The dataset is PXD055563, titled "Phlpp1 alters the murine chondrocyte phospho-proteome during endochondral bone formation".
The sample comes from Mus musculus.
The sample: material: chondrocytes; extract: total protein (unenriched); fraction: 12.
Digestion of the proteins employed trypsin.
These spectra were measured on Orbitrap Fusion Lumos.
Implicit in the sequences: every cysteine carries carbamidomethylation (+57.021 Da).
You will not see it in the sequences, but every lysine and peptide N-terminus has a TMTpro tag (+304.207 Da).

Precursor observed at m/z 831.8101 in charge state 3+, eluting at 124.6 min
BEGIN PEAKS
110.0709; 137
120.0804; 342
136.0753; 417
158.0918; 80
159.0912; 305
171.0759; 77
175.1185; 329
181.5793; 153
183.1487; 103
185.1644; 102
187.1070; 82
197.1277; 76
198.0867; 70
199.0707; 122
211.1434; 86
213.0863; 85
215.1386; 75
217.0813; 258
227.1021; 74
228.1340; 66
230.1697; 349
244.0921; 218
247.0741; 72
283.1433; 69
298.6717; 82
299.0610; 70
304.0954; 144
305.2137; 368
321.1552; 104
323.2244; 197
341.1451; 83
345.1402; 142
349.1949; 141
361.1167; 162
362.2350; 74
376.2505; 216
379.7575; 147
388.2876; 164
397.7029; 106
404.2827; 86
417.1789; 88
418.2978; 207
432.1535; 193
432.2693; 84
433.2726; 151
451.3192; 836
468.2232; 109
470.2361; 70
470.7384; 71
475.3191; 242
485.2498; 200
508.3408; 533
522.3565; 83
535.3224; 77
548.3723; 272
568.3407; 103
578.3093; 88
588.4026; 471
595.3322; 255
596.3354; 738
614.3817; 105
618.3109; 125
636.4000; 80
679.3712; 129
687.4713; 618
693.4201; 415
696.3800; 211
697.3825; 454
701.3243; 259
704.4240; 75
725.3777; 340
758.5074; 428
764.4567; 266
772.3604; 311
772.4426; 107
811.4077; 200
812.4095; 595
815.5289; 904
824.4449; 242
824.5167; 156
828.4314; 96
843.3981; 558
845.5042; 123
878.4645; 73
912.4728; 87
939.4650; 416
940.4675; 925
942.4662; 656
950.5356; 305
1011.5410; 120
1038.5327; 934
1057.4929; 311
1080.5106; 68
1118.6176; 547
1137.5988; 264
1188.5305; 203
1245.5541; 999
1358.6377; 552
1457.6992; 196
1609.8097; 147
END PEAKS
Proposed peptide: GLLVAGMGDVVNIWAGQGK (0.99)
Modifications: only the fixed ones; Chemical formula: C100[13C]14H187N25[15N]4O30S; Matched intensity: 28%; Bonds covered: 13 of 18; Source protein: WD repeat-containing protein 46 (Wdr46, Q9Z0H1); Location: 412-430
Interpreted peaks: 159.0912 immonium W; 228.1340 VAG internal; 304.0954 MGD internal; 305.2137 intact tag; 361.1167 GMGD internal; 362.2350 b1; 451.3192 y1; 475.3191 b2; 508.3408 y2; 588.4026 b3; 636.4000 y3; 687.4713 b4; 693.4201 y4; 758.5074 b5; 764.4567 y5; 815.5289 b6; 950.5356 y6; 1118.6176 b9
Likely co-fragmented peptide: AGYTDQVVIGMDVAASEFYR, 3+, precursor 832.75. Ions: 175.1185 y1; 433.2726 b2; 485.2498 y3; 596.3354 b3; 697.3825 b4; 701.3243 y5; 772.3604 y6; 812.4095 b5; 843.3981 y7; 940.4675 b6; 942.4662 y8; 1057.4929 y9; 1188.5305 y10; 1245.5541 y11; 1358.6377 y12; 1457.6992 y13